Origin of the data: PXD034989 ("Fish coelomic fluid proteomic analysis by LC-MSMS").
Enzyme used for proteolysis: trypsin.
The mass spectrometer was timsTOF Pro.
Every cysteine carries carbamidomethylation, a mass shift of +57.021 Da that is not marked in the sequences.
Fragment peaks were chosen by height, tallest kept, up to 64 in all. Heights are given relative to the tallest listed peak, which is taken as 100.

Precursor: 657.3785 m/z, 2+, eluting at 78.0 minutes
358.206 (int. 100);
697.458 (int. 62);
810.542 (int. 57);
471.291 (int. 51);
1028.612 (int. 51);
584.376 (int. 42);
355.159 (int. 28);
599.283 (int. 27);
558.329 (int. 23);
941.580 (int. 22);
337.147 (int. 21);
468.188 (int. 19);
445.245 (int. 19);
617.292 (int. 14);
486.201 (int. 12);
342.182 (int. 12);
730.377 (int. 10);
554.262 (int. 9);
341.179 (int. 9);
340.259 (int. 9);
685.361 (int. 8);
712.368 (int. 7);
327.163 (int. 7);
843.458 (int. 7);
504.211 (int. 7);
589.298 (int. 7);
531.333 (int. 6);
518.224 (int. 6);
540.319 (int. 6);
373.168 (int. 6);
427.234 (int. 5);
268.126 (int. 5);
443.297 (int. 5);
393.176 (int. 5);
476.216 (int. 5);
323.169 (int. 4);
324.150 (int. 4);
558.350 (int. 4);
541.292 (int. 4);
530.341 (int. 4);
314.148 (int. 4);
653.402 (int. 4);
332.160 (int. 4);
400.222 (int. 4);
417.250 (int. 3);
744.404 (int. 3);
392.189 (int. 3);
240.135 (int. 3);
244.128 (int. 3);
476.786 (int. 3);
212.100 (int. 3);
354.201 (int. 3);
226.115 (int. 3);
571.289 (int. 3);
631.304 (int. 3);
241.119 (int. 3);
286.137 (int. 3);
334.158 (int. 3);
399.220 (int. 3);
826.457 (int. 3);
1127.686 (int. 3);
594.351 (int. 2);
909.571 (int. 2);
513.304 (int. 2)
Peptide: EGVSMLILLPNK, 99%
Modified residues: none | Formula: C59H104N14O17S | Monoisotopic mass: 1312.7425 Da | Mass error: -0.0 ppm | Explained intensity: 73% | Bonds covered: 8 of 11 | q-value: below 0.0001 | Precursor neutral mass: 1312.742 Da | Order taken from the database: E1-G2, P10-K12
Ions assigned: 212.100 [internal PN], 244.128 [y(2)-NH3], 268.126 [b(3)-H2O], 286.137 [b(3)], 332.160 [internal SML], 340.259 [internal LIL], 341.179 [y(3)-NH3], 355.159 [b(4)-H2O], 358.206 [y(3)], 373.168 [b(4)], 445.245 [internal SMLI], 471.291 [y(4)], 476.216 [a(5)], 486.201 [b(5)-H2O], 504.211 [b(5)], 584.376 [y(5)], 589.298 [a(6)], 599.283 [b(6)-H2O], 617.292 [b(6)], 697.458 [y(6)], 712.368 [b(7)-H2O], 730.377 [b(7)], 810.542 [y(7)], 843.458 [b(8)], 941.580 [y(8)], 1028.612 [y(9)], 1127.686 [y(10)]